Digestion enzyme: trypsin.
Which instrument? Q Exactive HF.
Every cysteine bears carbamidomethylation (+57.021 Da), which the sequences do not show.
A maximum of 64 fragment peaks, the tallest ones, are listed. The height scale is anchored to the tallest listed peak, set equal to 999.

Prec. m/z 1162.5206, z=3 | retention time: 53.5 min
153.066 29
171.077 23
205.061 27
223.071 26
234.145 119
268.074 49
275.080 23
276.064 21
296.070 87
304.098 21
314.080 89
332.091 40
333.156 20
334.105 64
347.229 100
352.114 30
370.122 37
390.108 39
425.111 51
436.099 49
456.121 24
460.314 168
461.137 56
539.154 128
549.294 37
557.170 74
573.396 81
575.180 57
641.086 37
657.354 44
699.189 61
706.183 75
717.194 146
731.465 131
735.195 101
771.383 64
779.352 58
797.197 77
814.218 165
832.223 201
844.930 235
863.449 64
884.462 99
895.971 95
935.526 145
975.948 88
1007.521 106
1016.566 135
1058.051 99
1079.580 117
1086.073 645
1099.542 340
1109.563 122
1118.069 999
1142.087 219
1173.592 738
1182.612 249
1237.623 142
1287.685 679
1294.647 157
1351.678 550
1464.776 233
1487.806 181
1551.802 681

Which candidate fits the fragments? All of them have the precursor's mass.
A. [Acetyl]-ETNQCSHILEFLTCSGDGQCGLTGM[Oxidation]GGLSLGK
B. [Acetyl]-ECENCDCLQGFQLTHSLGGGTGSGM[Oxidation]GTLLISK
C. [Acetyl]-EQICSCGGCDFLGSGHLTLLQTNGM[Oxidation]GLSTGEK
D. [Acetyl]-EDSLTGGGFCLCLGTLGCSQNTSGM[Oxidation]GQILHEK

It's B: [Acetyl]-ECENCDCLQGFQLTHSLGGGTGSGM[Oxidation]GTLLISK. The b and y ion matches total 0 for A, 18 for B, 1 for C and 0 for D.

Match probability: 0.85
Marked peaks: y2 at 234.15; y3 at 347.23; y4 at 460.31; y5 at 573.40; y7 at 731.47; y9 at 935.53; y11 at 1079.58; y13 at 1237.62; y14 at 1294.65; y15 at 1351.68; y16 at 1464.78; y17 at 1551.80; y18++ at 844.93; y23++ at 1118.07; b2 at 332.09; b3 at 461.14; b4 at 575.18; b5 at 735.20; y15-CH4SO at 1287.69; y17-CH4SO at 1487.81; y21-NH3++ at 1007.52; y23-CH4SO++ at 1086.07; y23-NH3++ at 1109.56; y24-NH3++ at 1173.59; b2-H2O at 314.08; b4-H2O at 557.17; b5-H2O at 717.19; b6-H2O at 832.22; a2 at 304.10; internal NC at 275.08; internal CD at 276.06; internal QGF at 333.16; internal NCD at 390.11; internal CDC at 436.10